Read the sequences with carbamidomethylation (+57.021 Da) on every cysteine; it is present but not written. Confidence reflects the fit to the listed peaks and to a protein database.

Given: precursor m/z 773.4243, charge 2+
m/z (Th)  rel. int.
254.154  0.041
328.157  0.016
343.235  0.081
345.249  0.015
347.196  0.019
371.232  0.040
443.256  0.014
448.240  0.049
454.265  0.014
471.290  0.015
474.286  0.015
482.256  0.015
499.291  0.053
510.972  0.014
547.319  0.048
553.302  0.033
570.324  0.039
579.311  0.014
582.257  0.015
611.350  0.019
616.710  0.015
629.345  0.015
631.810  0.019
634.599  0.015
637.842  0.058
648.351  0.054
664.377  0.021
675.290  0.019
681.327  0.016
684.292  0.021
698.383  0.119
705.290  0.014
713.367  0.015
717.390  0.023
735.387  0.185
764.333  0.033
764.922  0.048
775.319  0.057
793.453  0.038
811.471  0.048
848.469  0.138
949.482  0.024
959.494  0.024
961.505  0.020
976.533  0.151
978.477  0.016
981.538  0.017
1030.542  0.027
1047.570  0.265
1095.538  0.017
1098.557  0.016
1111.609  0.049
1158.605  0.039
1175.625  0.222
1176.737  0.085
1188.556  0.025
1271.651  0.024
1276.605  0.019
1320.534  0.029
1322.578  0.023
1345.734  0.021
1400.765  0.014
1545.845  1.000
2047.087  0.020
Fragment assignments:
  347.196 y3
  448.240 y4
  547.319 y5
  648.351 y6
  735.387 y7
  848.469 y8
  976.533 y9
  1047.570 y10
  1175.625 y11
  637.842 y12++
  1345.734 y13
  371.232 b4
  499.291 b5
  570.324 b6
  698.383 b7
  811.471 b8
  717.390 y7-H2O
  959.494 y9-NH3
  1030.542 y10-NH3
  1158.605 y11-NH3
  579.311 y11-H2O++
  629.345 y12-NH3++
  664.377 y13-H2O++
  254.154 b3-H2O
  482.256 b5-NH3
  553.302 b6-NH3
  793.453 b8-H2O
  981.538 b10-H2O
  343.235 a4
  471.290 a5
  764.922 precursor-NH3++
  1545.845 precursor
Assignment: LSAVQAQISTVTAEK 0.99
Modified residues: none
Chemical formula: C66H116N18O24
Theoretical neutral mass: 1544.8410 Da
Bonds covered: 11 of 14
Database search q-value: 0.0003

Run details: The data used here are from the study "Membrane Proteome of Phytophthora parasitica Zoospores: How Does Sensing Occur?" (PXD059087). This sample is of Phytophthora nicotianae origin. Sample details: material: zoospore cell body membrane fraction; time: zoospore stage; medium: V8 liquid medium, then 2% water agar for 7 days, zoospores released in water; extract: membrane-enriched (Mem-PER), SDS-PAGE gel band in-gel tryptic digest. Proteolysis was carried out with trypsin. Mass spectrometer used: timsTOF Pro.